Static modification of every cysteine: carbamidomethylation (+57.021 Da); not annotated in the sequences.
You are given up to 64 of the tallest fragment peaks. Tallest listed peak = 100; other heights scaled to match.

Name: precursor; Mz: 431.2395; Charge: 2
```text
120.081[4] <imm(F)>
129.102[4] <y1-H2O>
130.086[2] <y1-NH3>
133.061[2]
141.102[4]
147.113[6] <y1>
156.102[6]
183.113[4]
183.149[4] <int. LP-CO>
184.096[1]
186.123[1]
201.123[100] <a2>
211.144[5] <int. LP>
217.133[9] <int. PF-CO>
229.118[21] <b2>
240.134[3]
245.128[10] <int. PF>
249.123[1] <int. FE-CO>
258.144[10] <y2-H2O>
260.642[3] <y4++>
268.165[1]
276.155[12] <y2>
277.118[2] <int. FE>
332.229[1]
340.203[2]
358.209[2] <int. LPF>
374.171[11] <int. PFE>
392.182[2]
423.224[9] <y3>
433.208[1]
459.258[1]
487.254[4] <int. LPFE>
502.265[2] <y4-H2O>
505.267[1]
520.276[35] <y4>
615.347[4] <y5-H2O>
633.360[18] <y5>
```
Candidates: {"DILPFEK": "near certain"}
Modified residues: none | Molecular formula: C41H64N8O12 | Intensity explained: 90%

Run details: In terms of species, the sample is from Cupriavidus metallidurans CH34. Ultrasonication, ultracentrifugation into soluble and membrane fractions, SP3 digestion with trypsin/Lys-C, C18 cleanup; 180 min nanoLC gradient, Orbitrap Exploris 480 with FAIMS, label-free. Sample conditions: medium: Tris-buffered mineral salt medium with sodium gluconate. The peptides result from digestion with trypsin. MS/MS on Orbitrap Exploris 480, fragmentation by HCD.